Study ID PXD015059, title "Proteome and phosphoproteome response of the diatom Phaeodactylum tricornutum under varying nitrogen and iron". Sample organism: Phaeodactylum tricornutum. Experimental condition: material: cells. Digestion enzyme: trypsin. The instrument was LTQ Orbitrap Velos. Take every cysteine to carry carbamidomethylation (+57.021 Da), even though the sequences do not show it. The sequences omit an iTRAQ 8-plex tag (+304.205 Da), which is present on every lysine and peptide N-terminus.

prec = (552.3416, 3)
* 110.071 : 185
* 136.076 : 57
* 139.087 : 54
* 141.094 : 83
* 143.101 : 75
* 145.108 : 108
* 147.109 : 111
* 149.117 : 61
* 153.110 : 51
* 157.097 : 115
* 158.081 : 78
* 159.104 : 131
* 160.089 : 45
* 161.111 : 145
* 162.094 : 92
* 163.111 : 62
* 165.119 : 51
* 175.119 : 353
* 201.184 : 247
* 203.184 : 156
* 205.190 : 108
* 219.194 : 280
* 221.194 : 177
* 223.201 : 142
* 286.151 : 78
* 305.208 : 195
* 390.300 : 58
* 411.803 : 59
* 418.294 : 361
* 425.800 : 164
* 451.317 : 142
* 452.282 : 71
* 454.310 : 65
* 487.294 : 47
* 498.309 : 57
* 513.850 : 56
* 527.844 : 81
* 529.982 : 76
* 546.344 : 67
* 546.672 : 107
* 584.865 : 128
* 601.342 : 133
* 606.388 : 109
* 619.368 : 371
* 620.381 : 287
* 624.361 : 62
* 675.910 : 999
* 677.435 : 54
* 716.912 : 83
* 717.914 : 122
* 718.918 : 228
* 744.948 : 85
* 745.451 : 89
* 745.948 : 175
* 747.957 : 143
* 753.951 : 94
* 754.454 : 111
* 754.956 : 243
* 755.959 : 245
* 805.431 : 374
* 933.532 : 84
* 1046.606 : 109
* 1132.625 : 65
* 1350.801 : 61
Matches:
1) LKGFNAIQR [99%]
PTMs: only the fixed ones
Calculated mass: 1654.0140 Da
Mass error: -6.6 ppm
Explained intensity: 29%
From protein: Uncharacterized protein (PHATRDRAFT_24439, B7FNW4)
Species: Phaeodactylum tricornutum
Measured neutral mass: 1654.003 Da
Order taken from the database: I7-Q8
Fragment matches: 175.119 -> y1 | 286.151 -> y2-NH3 | 390.300 -> a1 | 418.294 -> b1 | 425.800 -> b2++ | 454.310 -> b3++ | 487.294 -> y4 | 527.844 -> b4++ | 546.344 -> prec-H2O+++ | 546.672 -> prec-NH3+++ | 584.865 -> b5++ | 601.342 -> y5 | 619.368 -> y8++ | 620.381 -> b6++ | 805.431 -> y7